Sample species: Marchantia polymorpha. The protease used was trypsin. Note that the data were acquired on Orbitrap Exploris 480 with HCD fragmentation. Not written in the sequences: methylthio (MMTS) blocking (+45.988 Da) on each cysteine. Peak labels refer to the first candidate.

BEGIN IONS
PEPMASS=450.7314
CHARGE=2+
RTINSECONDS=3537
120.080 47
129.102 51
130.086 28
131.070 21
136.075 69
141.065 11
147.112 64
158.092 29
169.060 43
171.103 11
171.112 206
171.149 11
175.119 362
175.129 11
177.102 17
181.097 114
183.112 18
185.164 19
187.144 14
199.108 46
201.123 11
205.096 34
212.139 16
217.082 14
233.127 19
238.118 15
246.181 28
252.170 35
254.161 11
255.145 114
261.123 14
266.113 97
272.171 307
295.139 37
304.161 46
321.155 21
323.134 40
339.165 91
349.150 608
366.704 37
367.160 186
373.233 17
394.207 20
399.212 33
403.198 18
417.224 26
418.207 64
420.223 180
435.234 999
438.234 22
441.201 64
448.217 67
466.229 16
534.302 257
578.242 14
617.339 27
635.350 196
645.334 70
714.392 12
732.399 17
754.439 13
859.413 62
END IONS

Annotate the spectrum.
{"y1 +R": 175.119, "y2 +P": 272.171, "y3 +Y": 435.234, "y4 +V": 534.302, "y5 +T": 635.350, "y6 +P": 732.399, "y6^2": 366.704, "b2 +[Gln->pyro-Glu]-QG": 169.060, "b3 +P": 266.113, "b4 +T": 367.160, "b5 +V": 466.229, "y1-NH3": 158.092, "y2-H2O": 254.161, "y2-NH3": 255.145, "y3-H2O": 417.224, "y3-NH3": 418.207, "y5-H2O": 617.339, "y6-H2O": 714.392, "b4-H2O": 349.150, "b5-H2O": 448.217, "a2": 141.065, "a3": 238.118, "a4": 339.165, "a5": 438.234, "internal PT-CO": 171.112, "internal PT-H2O": 181.097, "internal TV-H2O": 183.112, "internal PT": 199.108, "internal TV": 201.123, "internal YP-CO": 233.127, "internal YP": 261.123, "Imm-Y": 136.075}

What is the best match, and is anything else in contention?
[Gln->pyro-Glu]-QGPTVYPR
Estimated confidence: firm

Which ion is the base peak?
The ion y3 accounts for m/z 435.234: the last 3 residues (YPR), charge 1+.